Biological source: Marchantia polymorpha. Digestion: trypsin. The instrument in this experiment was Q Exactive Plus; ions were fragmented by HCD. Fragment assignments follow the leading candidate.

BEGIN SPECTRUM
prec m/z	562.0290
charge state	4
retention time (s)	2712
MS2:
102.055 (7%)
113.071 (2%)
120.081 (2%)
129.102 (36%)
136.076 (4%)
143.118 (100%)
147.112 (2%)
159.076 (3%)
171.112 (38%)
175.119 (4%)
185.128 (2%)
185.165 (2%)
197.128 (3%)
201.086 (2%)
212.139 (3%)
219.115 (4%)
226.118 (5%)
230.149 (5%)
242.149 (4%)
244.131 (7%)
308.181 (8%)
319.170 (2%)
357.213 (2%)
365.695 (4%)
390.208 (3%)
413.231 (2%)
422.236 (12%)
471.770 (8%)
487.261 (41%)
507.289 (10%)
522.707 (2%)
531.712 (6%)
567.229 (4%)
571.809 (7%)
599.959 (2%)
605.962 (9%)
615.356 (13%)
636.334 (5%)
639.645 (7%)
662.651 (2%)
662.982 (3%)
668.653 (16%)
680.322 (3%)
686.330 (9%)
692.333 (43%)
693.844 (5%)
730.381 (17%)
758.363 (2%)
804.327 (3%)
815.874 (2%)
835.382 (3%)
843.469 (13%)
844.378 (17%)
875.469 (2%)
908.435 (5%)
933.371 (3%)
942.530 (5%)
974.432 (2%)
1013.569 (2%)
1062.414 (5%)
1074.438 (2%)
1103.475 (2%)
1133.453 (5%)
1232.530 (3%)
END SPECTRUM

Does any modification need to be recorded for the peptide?
None.

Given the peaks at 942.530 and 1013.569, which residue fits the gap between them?
The match is alanine (A): gap 71.039, residue mass 71.037.

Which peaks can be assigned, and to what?
immonium E = 102.055; a2 = 143.118; int AS = 159.076; b2 = 171.112; y1 = 175.119; int LA = 185.128; int EA = 201.086; int TK-18 = 212.139; int TK = 230.149; b3 = 242.149; y5^2+ = 244.131; b7^2+ = 308.181; y3 = 319.170; int LDK = 357.213; b8^2+ = 365.695; y4 = 390.208; y8-18^2+ = 413.231; y8^2+ = 422.236; y9^2+ = 471.770; y5 = 487.261; y10^2+ = 507.289; y11^2+ = 571.809; y17^3+ = 605.962; y12^2+ = 636.334; y18^3+ = 639.645; y19^3+ = 668.653; y20^3+ = 692.333; y13^2+ = 693.844; b8 = 730.381; b15^2+ = 758.363; b16^2+ = 815.874; y16-18^2+ = 835.382; y8 = 843.469; y16^2+ = 844.378; y17^2+ = 908.435; y9 = 942.530; b10 = 974.432; y10 = 1013.569; b11 = 1103.475; b12 = 1232.530

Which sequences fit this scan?
GLASTKGDEDEEAVLDKPASGR (prob. 0.99)

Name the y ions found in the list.
y1, y3, y4, y5, y8, y9, y10, y11, y12, y13, y16, y17, y18, y19 and y20.